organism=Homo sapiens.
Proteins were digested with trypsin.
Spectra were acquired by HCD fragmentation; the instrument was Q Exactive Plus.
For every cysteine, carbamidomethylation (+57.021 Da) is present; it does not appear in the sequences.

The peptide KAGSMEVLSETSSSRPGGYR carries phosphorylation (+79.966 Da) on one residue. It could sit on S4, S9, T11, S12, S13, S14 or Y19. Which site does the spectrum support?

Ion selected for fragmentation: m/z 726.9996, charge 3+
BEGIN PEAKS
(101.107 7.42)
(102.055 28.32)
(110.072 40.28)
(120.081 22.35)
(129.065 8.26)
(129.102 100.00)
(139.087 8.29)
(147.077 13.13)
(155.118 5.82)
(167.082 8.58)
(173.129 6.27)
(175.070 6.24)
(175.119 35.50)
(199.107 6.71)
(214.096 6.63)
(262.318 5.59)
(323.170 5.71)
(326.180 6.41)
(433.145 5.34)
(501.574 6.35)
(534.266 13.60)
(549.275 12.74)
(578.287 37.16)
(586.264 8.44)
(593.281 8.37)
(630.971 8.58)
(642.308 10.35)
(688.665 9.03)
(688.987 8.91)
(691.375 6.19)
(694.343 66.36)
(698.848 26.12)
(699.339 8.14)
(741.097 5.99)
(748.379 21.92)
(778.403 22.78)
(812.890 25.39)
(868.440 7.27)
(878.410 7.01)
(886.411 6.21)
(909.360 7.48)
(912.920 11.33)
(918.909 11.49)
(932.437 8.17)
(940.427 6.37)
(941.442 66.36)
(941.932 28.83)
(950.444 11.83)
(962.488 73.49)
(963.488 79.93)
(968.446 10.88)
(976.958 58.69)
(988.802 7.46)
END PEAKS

Site assignment: S4 (KAGS[Phospho]MEVLSETSSSRPGGYR). Agreement with y13²⁺ at 698.848, y14²⁺ at 748.379 and y15²⁺ at 812.890 is found for S4 but not for S9. S4 fits y13²⁺ at 698.848, y14²⁺ at 748.379 and y15²⁺ at 812.890; the alternative, T11, fails to. y13²⁺ at 698.848, y14²⁺ at 748.379 and y15²⁺ at 812.890 can be matched with the modification on S4, but not with it on S12.

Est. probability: 99%
What each peak is:
a1	101.107
imm(E)	102.055
b3-H2O²⁺	120.081
y1	175.119
b4-H3PO4	326.180
y10²⁺	534.266
y5	549.275
b6-H3PO4	586.264
y12²⁺	642.308
precursor-H3PO4³⁺	694.343
y13²⁺	698.848
y14²⁺	748.379
y15²⁺	812.890
y16²⁺	878.410
y17-H3PO4²⁺	912.920
y18-H3PO4²⁺	941.442
y19-H3PO4²⁺	976.958